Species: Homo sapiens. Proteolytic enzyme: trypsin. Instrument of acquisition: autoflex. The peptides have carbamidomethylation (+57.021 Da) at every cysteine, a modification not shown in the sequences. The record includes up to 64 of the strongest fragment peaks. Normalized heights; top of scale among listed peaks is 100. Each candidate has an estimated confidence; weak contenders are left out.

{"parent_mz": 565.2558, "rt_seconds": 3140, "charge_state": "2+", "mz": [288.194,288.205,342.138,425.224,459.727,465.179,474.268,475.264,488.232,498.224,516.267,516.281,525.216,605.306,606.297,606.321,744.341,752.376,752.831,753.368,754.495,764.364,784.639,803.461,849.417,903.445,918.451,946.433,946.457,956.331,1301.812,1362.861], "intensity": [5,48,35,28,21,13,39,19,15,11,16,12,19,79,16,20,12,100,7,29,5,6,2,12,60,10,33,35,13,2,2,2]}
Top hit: LS(+79.97)PFMADIR
Match probability: 0.99
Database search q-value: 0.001
Taxon: Homo sapiens
Precursor neutral mass: 1128.497 Da
Annotation: y_2 (288.21), y_7++ (425.22), y_8-H3PO4++ (459.73), int(FMAD) (465.18), y_4 (474.27), parent-H3PO4++ (516.27), b_4 (525.22), y_5 (605.31), b_7-H3PO4 (744.34), y_6 (752.38), y_7 (849.42), y_8-H3PO4 (918.45)